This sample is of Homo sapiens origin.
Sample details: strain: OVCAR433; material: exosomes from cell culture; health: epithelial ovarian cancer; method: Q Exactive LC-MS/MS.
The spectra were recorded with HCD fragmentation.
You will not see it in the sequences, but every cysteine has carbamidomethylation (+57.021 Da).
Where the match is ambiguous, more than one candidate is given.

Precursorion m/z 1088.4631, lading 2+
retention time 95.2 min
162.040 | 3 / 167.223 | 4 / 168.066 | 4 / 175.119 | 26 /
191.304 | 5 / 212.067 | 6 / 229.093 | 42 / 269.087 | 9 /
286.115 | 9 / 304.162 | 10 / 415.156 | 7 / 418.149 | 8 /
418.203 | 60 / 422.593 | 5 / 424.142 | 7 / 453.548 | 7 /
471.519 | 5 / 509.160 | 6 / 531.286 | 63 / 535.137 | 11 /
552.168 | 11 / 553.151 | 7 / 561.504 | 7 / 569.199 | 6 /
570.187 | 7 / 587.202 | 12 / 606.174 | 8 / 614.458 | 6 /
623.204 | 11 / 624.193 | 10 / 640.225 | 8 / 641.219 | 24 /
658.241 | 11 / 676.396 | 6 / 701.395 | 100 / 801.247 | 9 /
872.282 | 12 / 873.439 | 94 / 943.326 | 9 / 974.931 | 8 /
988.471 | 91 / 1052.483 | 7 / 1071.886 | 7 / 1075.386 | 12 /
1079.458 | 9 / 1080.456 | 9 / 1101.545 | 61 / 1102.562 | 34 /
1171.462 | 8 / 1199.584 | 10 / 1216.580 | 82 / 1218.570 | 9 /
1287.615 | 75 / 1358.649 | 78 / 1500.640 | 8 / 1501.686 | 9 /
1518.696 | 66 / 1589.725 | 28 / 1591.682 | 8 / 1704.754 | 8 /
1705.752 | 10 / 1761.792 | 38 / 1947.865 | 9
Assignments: y1 +R at 175.12 | y2 +E at 304.16 | y3 +N at 418.20 | y4 +L at 531.29 | y6 +GI at 701.40 | y8 +GD at 873.44 | y9 +D at 988.47 | y10 +I at 1101.55 | y11 +D at 1216.58 | y12 +A at 1287.62 | y13 +A at 1358.65 | y14 +C at 1518.70 | y15 +A at 1589.73 | y16 +D at 1704.75 | y17 +G at 1761.79 | y19 +GE at 1947.87 | b2 +NN at 229.09 | b3 +G at 286.12 | b4 +E at 415.16 | b6 +GD at 587.20 | b7 +A at 658.24 | b11 at 1075.39 | b2-NH3 at 212.07 | b3-NH3 at 269.09 | b6-H2O at 569.20 | b6-NH3 at 570.19 | b7-H2O at 640.23 | b7-NH3 at 641.22 | b8-NH3 at 801.25 | b9-NH3 at 872.28 | b10-NH3 at 943.33 | p-H2O(2+) at 1079.46 | y16+i at 1705.75
Top hit: NNGEGDACAADIDGDGILNER [99%]
PTMs: only the fixed ones; Molecular formula: C84H134N28O38S; Calculated monoisotopic mass: 2174.9135 Da; Backbone bonds with an ion: 17 of 20; Observed mass: 2174.912 Da